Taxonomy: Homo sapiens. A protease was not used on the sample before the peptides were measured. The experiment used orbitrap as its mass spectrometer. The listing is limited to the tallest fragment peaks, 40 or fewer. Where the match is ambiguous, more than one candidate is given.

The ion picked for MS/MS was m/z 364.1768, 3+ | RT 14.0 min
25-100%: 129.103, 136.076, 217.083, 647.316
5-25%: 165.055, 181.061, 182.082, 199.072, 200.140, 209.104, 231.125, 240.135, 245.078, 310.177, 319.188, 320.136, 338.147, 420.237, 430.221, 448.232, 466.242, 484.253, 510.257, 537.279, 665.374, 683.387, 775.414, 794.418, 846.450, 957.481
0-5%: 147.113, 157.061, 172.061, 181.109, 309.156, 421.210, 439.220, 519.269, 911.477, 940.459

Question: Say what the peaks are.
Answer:
y1: 182.082
y2: 310.177
y3: 439.220
y4: 510.257
y5: 647.316
y6: 775.414
y7: 846.450
b2: 245.078
y3-H2O: 421.210
y8-H2O: 957.481
a2: 217.083
int HA-CO: 181.109
int AK: 200.140
int HA: 209.104
int HAE-H2O: 320.136
int HAE: 338.147
int EAKH: 466.242
Imm-Y: 136.076

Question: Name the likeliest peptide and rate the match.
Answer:
1) DEAKHAEKY (prob. 0.99)